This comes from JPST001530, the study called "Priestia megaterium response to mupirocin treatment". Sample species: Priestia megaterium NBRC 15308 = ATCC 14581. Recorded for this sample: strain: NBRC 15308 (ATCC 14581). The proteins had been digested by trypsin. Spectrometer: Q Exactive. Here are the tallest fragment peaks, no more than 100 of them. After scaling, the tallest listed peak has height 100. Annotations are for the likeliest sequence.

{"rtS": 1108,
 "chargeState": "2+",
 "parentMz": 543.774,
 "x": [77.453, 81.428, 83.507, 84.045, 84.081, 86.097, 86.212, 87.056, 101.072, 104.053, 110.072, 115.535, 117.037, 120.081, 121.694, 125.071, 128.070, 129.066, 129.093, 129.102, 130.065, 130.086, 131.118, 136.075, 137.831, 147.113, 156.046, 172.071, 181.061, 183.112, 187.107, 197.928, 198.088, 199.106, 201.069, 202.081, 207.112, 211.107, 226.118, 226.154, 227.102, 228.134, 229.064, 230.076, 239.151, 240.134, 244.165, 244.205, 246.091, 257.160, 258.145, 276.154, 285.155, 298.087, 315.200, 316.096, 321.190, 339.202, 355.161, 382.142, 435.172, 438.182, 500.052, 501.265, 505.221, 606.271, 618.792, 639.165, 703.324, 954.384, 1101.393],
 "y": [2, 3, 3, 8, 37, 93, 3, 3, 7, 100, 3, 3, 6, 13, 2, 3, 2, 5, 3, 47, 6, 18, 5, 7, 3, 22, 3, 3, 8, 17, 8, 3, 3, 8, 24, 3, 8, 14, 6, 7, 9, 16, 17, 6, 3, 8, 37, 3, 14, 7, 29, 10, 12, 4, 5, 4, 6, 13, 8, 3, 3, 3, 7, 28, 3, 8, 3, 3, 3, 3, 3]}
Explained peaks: 147.113: y1; 244.165: y2; 315.200: y3; 258.145: b2; 129.102: y1-H2O; 130.086: y1-NH3; 226.154: y2-H2O; 240.134: b2-H2O; 84.045: immonium E-H2O; 84.081: immonium K-NH3; 101.072: immonium Q
Putative peptide: KEQEQEAPK
How sure: leaning
Alternative assignments: LNGVSDPEQK (doubtful)
Precursor neutral mass: 1085.533 Da